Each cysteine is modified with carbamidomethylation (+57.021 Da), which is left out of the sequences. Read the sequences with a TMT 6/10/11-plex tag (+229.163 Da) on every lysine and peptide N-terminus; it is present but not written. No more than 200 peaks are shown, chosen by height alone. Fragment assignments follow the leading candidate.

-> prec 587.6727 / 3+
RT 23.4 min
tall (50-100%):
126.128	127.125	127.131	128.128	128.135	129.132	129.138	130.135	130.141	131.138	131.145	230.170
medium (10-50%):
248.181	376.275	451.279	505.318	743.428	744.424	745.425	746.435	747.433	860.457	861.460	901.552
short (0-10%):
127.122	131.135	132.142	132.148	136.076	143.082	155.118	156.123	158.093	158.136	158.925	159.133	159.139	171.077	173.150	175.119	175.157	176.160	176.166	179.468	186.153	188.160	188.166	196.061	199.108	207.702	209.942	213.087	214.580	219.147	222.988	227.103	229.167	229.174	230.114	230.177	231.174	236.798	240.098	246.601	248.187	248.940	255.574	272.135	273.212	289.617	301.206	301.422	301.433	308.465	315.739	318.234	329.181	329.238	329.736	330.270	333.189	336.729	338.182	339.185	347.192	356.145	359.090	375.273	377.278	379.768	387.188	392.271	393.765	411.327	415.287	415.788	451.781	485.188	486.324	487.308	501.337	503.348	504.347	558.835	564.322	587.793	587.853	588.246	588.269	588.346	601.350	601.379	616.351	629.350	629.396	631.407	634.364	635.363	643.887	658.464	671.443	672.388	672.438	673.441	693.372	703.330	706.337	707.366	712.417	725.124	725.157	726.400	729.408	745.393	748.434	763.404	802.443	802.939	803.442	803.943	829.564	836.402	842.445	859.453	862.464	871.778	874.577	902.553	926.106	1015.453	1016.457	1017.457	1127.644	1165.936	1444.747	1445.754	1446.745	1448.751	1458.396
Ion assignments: 376.275 y1 +K, 505.318 y2 +E, 634.364 y3 +E, 763.404 y4 +E, 860.457 y5 +P, 301.206 b1 +A, 658.464 b2 +K, 329.736 b2++, 393.765 b3++ +Q, 901.552 b4 +D, 451.279 b4++, 1127.644 b6 +PE, 564.322 b6++, 693.372 b8++ +EE, 487.308 y2-H2O, 616.351 y3-H2O, 745.393 y4-H2O, 842.445 y5-H2O, 273.212 a1, 356.145 internal PEE, 485.188 internal PEEE, 601.350 internal KQD, 230.170 cleaved tag, 126.128 reporter, 127.122 reporter, 127.125 reporter, 127.131 reporter, 128.128 reporter, 128.135 reporter, 129.132 reporter, 129.138 reporter, 130.135 reporter, 130.141 reporter, 131.135 reporter, 131.138 reporter, 131.145 reporter, 132.142 reporter M+1, 132.148 reporter M+1, 231.174 cleaved tag M+1, 377.278 y1 M+1, 451.781 b4++ M+1, 635.363 y3 M+1, 861.460 y5 M+1, 862.464 y5 M+2, 902.553 b4 M+1
Rank 1: AKQDPEEEK
Reliability: near certain
Modified residues: only the fixed ones; Elemental formula: C68[13C]12H132N15[15N]3O25; Theoretical neutral mass: 1759.9925 Da; Neutral mass: 1759.996 Da

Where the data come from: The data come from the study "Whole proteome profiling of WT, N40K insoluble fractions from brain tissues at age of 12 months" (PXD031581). The specimen is from Mus musculus. Recorded for this sample: run type: fraction series; material: hippocampus; time: 12 months of age; extract: RIPA-insoluble fraction (8 M urea, 2% SDS); tmt mix: wild type and N40K transgenic; fraction: 34. Protein cleavage by trypsin. These are HCD spectra acquired on Q Exactive HF.